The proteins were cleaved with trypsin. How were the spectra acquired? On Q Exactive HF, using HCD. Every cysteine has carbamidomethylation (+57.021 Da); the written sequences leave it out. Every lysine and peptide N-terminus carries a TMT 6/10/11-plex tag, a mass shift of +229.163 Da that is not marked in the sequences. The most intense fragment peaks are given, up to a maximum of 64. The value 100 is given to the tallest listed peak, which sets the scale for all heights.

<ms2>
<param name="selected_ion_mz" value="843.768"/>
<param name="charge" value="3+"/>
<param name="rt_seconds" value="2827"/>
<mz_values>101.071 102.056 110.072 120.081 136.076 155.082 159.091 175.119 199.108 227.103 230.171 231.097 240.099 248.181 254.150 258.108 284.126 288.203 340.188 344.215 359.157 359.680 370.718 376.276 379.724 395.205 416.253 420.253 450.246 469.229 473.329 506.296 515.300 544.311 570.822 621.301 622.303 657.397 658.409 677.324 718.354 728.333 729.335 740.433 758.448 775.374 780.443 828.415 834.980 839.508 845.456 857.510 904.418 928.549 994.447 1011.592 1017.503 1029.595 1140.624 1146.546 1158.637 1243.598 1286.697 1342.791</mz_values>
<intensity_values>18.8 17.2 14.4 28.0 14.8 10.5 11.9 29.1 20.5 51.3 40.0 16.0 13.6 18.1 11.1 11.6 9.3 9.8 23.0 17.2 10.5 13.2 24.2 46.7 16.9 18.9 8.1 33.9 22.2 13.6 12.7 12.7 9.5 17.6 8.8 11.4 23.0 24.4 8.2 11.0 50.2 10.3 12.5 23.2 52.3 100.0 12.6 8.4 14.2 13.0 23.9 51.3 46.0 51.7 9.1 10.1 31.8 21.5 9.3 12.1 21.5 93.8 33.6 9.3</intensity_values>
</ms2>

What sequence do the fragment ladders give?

The precursor, m/z 843.768 with charge state 3+, has neutral mass 2528.282 Da.

The y ladder begins at 19.018 (water plus a proton) and is read from the C-terminus:
y1 175.119: +156.101 = R
y3 395.205: +220.086 = possibly G + Y
y5 621.301: +226.096 = possibly E + P
y6 718.354: +97.053 = P
y7 775.374: +57.020 = G
y8 904.418: +129.044 = E
y9 1017.503: +113.085 = L/I
y10 1146.546: +129.043 = E
y11 1243.598: +97.052 = P
MH+ exceeds the last y ion by 1285.69, corresponding to a gap of unknown composition

The b series is read from the N-terminus and starts from a proton (1.007):
b1 416.253: +415.246 = W with the terminal +229.16
b2 544.311: +128.058 = Q
b3 657.397: +113.086 = L/I
b4 758.448: +101.051 = T
b5 857.510: +99.062 = V
b6 928.549: +71.039 = A
b7 1029.595: +101.046 = T
b8 1158.637: +129.042 = E
b9 1286.697: +128.060 = Q

The steps fix WQLTVATEQPELEGP[226.096][220.086]R, where a mass stands for residues that they leave open. L = Leu or Ile.

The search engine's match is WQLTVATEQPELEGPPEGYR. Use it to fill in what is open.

226.096: PE, 226.095 by calculation
220.086: GY, 220.085 by calculation
The peptide's calculated mass is 2528.275 Da.

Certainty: 99%
Assignments: 101.071 immonium Q | 102.056 immonium E | 136.076 immonium Y | 155.082 int GP | 159.091 immonium W | 175.119 y1 | 199.108 int PE-CO | 227.103 int PE | 230.171 tag ion | 231.097 int TE | 240.099 int EQ-H2O | 258.108 int EQ | 284.126 int EGP | 340.188 int PEL | 359.157 int TEQ | 359.680 y6++ | 395.205 y3 | 416.253 b1 | 469.229 int PELE | 544.311 b2 | 621.301 y5 | 622.303 y11++ | 657.397 b3 | 677.324 y12-H2O++ | 718.354 y6 | 740.433 b4-H2O | 758.448 b4 | 775.374 y7 | 839.508 b5-H2O | 857.510 b5 | 904.418 y8 | 928.549 b6 | 1011.592 b7-H2O | 1017.503 y9 | 1029.595 b7 | 1140.624 b8-H2O | 1146.546 y10 | 1158.637 b8 | 1243.598 y11 | 1286.697 b9